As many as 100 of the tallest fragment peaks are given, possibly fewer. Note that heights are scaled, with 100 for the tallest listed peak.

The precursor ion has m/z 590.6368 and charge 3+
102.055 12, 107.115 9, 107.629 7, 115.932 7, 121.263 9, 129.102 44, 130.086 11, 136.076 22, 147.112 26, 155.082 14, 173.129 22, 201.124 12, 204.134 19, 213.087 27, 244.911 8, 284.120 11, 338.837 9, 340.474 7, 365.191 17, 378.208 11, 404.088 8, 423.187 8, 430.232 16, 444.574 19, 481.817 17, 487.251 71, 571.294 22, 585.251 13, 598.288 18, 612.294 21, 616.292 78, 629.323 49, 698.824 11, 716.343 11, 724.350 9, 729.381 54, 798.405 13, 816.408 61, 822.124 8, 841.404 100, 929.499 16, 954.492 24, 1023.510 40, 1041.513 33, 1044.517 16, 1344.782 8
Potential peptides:
1. KVDTNAPDLSLEGPEGK | 0.99
Mods: none; Molecular formula: C75H124N20O29; Error: +2.4 ppm; Explained intensity: 80%; Cleavages seen: 10 of 16; Taxon: Homo sapiens; Stretches of unproven order: K1-A6, P14-E15
Fragment annotation:
841.40	b8
616.29	y6
487.25	y5
816.41	y8
729.38	y7
629.32	b6
129.10	y1-H2O
1023.51	b10-H2O
1041.51	b10
213.09	internal PD
147.11	y1
954.49	b9
571.29	y11 2+
173.13	internal LS-CO
612.29	b6-NH3
204.13	y2
598.29	y6-H2O
365.19	y7 2+
929.50	y9
430.23	y4
1044.52	y10
155.08	internal GP
798.41	y8-H2O
102.06	imm. E
201.12	internal LS
130.09	y1-NH3

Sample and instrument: The sample was sourced from Homo sapiens. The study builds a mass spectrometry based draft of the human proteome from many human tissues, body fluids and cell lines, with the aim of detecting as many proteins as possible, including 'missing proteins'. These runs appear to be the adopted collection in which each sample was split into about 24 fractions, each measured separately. Spectra were acquired by HCD fragmentation.